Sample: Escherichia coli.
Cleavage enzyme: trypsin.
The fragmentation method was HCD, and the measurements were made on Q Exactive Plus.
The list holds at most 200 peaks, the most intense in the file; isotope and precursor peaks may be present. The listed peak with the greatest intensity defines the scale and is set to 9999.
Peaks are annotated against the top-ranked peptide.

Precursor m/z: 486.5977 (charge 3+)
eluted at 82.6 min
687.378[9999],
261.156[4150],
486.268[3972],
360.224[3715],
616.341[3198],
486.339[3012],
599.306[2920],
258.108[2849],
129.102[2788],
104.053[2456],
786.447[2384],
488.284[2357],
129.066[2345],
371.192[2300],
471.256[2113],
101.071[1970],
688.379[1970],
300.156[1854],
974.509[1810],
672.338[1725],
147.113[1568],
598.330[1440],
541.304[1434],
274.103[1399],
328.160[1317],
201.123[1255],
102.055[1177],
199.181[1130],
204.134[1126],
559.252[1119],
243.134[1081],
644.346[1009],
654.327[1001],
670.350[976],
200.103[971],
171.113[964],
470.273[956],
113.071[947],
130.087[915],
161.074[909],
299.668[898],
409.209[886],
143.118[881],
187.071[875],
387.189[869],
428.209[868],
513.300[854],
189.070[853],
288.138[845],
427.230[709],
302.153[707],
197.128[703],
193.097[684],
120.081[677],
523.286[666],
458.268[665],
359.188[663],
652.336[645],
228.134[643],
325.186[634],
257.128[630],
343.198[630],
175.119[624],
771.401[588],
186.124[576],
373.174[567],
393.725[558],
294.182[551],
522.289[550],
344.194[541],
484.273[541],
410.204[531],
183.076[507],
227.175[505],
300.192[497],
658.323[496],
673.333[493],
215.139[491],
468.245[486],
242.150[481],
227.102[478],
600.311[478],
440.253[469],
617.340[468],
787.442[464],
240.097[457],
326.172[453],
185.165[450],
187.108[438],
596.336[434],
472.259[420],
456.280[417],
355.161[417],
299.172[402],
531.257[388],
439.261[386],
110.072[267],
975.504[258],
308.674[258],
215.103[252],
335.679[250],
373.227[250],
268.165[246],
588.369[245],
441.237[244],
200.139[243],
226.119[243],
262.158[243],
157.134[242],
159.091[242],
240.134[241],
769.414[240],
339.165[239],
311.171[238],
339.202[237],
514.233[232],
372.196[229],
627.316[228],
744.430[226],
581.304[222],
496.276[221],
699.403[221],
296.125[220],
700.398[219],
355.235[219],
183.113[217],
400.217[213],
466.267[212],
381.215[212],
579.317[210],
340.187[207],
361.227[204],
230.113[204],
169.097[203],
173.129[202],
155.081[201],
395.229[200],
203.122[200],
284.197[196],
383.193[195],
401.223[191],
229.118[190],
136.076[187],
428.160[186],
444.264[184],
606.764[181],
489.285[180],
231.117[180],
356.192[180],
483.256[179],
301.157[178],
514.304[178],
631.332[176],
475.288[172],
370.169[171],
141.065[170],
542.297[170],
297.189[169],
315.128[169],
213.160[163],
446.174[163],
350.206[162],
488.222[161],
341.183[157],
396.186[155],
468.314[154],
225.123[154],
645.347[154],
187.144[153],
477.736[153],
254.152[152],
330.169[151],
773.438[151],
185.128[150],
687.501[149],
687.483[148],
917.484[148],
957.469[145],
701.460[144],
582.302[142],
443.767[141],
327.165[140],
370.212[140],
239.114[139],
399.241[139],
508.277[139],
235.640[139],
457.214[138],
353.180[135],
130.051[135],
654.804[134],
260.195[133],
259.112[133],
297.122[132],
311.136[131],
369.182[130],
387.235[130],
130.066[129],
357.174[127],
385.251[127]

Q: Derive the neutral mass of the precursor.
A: 1456.771 Da, obtained as 3 × (m/z − 1.00728).

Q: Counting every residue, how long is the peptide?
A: Number of residues: 15.

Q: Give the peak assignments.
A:
101.07: a2
102.06: immonium E
104.05: immonium M
129.07: b2
129.10: y1-H2O
130.09: y1-NH3
143.12: int IG-CO
147.11: y1
161.07: int GM-CO
171.11: int IG
186.12: y2-H2O
187.07: int GE
187.11: y2-NH3
189.07: int GM
199.18: int LI-CO
200.10: int AQ
200.14: int QV-CO
203.12: int MV-CO
204.13: y2
215.14: int EL-CO
225.12: int EL-H2O
227.18: int LI
228.13: int QV
230.11: a3
231.12: int MV
240.10: b3-H2O
243.13: int EL
258.11: b3
259.11: b3 isotope
261.16: y3
262.16: y3 isotope
284.20: int LIG
288.14: int GMV
299.17: int VAQ
300.16: int GEL
301.16: int GEL isotope
302.15: int IGM
308.67: y6++
328.16: int AQQ
335.68: y7-NH3++
343.20: y4-NH3
344.19: y7++
353.18: b4-H2O
356.19: int QQV
360.22: y4
361.23: y4 isotope
371.19: b4
372.20: b4 isotope
393.73: y8++
401.22: int IGMV
427.23: int VAQQ
456.28: a5
466.27: b5-H2O
471.26: y5-NH3
472.26: y5-NH3 isotope
484.27: b5
488.28: y5
489.29: y5 isotope
513.30: a6
514.30: a6 isotope
523.29: b6-H2O
541.30: b6
616.34: y6
617.34: y6 isotope
644.35: a7
645.35: a7 isotope
654.33: b7-H2O
670.35: y7-NH3
672.34: b7
687.38: y7
688.38: y7 isotope
769.41: y8-NH3
771.40: b8
786.45: y8
917.48: y9
974.51: y10
975.50: y10 isotope

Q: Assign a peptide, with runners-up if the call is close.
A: AGELIGMVAQQVGGK
Confidence: 0.99

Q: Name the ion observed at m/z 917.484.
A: The peak at m/z 917.484 is y9: the last 9 residues (MVAQQVGGK), charge 1+.

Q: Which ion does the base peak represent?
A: Peak m/z 687.378 -> y7: the last 7 residues (AQQVGGK), charge 1+.

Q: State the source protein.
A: Alanine--tRNA ligase (alaS, Q8X3W8), residues 828 to 842.